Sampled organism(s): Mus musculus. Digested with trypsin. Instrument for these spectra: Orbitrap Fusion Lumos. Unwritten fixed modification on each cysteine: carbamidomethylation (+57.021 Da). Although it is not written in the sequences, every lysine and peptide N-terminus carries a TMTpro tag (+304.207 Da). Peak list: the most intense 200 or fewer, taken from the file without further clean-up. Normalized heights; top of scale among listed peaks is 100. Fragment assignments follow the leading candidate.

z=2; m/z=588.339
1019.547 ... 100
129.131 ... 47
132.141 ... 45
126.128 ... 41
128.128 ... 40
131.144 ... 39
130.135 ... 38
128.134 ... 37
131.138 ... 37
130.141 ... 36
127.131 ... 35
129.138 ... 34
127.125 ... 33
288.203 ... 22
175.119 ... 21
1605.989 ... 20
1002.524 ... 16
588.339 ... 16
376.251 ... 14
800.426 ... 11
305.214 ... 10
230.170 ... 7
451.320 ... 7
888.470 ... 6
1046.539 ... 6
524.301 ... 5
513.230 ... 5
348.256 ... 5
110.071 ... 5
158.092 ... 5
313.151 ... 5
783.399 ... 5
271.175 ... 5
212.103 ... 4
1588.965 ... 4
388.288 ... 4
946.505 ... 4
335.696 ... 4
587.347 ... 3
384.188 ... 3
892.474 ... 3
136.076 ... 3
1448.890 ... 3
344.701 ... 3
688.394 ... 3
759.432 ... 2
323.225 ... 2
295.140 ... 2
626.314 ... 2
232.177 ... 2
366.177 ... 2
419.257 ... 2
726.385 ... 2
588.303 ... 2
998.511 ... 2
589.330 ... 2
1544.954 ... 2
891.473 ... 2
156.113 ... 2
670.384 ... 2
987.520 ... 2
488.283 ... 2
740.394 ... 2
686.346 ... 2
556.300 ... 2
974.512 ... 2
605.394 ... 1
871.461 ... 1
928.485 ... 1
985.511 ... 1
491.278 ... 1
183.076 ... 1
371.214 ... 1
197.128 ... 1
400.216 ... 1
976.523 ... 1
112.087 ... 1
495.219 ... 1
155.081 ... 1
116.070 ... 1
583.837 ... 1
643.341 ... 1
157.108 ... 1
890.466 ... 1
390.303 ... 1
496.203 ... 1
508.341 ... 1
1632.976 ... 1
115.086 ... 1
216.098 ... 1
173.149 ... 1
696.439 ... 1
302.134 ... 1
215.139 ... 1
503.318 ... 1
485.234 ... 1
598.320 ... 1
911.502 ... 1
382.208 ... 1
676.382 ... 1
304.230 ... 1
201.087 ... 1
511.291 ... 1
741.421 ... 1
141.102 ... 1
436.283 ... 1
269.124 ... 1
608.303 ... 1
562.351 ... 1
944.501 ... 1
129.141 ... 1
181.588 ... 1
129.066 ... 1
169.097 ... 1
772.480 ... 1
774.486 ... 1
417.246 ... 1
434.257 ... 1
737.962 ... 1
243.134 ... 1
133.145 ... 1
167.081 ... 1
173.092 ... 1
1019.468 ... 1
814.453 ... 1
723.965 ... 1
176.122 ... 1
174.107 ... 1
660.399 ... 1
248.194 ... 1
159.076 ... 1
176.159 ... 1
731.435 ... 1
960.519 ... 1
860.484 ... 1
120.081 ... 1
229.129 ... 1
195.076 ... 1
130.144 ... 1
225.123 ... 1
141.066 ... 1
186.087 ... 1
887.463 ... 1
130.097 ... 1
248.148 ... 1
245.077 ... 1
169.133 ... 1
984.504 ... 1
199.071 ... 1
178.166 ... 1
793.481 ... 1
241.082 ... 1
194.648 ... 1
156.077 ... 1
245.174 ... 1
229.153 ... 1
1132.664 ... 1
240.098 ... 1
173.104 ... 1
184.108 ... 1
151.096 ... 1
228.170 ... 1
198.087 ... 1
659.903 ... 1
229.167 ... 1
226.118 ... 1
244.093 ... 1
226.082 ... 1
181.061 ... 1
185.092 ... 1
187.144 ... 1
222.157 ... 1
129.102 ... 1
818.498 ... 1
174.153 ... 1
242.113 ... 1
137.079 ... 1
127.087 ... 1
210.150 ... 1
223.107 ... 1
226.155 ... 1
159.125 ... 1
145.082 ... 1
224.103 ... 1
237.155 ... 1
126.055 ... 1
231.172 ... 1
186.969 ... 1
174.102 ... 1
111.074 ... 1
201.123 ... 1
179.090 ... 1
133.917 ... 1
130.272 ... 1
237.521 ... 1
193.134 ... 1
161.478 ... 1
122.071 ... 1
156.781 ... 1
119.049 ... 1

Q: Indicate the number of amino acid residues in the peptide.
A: Length: 8 residues.

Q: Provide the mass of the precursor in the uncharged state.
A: That works out to 1174.663 Da: (m/z − 1.00728) × 2.

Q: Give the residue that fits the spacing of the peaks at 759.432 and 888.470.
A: Measured gap 129.038 versus residue mass 129.043: a match to glutamate (E).

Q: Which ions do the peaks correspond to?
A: y_1 175.12 | y_2 288.20 | y_3 417.25 | y_4 488.28 | y_7 800.43 | b_1 376.25 | b_4 688.39 | b_5 759.43 | b_6 888.47 | y_1-H2O 157.11 | y_1-NH3 158.09 | y_2-NH3 271.18 | y_3-NH3 400.22 | y_6-NH3 686.35 | y_7-NH3 783.40 | b_4-H2O 670.38 | b_5-H2O 741.42 | a_1 348.26 | a_4 660.40 | a_5 731.44 | a_6 860.48 | precursor^2 588.34 | internal PNT-H2O 295.14 | internal TAE 302.13 | internal PNT 313.15 | internal PNTA 384.19 | internal PNTAE 513.23 | internal PNTAEL 626.31 | immonium R-NH3 112.09 | intact tag 305.21 | reporter 126.13 | reporter 127.13 | reporter 127.13 | reporter 128.13 | reporter 128.13 | reporter 129.13 | reporter 129.14 | reporter 129.14 | reporter 130.14 | reporter 130.14 | reporter 130.14 | reporter 131.14 | reporter 131.14 | reporter 132.14 | reporter 133.15 | y_1 iso1 176.12

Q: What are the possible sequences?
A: APNTAELR
Match probability: 0.98

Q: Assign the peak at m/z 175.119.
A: The ion observed at m/z 175.119 is y_1. It represents the last residue (R), charge 1+.